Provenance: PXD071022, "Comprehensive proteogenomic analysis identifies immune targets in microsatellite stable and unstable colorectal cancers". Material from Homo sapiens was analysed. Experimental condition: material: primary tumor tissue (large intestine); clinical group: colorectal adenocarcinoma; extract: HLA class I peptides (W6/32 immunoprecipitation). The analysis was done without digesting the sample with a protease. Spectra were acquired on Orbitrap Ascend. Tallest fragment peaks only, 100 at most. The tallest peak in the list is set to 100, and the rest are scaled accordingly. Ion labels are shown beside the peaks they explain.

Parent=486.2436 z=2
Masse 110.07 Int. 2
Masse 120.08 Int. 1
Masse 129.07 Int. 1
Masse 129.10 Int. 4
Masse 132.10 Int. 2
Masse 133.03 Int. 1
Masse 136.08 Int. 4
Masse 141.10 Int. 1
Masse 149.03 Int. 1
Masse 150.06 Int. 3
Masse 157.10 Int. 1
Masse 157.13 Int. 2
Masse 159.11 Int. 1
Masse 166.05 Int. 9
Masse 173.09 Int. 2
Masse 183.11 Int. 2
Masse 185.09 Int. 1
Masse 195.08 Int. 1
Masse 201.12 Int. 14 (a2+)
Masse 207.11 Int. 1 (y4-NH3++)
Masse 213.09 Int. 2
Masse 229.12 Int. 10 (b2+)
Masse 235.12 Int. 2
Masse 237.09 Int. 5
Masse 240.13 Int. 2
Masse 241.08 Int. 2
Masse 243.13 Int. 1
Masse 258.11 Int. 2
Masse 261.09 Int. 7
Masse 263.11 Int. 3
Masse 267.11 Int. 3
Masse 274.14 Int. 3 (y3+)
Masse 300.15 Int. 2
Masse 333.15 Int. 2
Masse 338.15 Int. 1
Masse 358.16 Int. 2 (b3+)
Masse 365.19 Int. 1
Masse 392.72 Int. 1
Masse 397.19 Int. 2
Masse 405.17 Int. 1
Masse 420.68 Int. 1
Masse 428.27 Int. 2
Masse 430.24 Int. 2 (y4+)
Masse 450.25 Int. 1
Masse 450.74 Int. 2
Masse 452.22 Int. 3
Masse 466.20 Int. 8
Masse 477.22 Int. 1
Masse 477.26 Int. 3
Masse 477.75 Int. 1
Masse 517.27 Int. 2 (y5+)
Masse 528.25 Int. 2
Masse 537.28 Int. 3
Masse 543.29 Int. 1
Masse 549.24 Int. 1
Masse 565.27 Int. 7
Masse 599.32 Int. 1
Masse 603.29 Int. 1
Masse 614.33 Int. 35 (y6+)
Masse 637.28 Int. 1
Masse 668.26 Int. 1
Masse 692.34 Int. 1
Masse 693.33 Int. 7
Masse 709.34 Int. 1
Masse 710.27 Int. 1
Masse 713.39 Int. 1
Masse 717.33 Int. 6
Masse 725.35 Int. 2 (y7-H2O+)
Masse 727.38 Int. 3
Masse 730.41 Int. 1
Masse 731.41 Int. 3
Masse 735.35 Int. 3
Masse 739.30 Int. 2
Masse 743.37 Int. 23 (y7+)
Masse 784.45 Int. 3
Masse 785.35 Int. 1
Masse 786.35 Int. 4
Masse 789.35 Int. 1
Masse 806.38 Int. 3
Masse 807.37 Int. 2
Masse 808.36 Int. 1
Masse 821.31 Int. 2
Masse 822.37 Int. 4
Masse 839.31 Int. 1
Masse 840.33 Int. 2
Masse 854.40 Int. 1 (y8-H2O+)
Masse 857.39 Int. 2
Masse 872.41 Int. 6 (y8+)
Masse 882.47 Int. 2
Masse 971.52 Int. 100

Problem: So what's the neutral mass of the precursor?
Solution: 970.473 Da, obtained as 2 × (m/z − 1.00728).

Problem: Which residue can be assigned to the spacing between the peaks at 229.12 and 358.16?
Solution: The residue matching the gap of 129.04 is glutamate (E), residue mass 129.04.

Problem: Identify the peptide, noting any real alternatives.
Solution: VEEPSRPSA
Reliability: near certain, 99%
Competing matches: none
Further peaks fit a co-eluting peptide: IADAAYKAM[+15.9949] [z=2] - y1+ 166.05, y2+ 237.09, b3+ 300.15, y3+ 365.19, y4+ 528.25, y7+ 785.35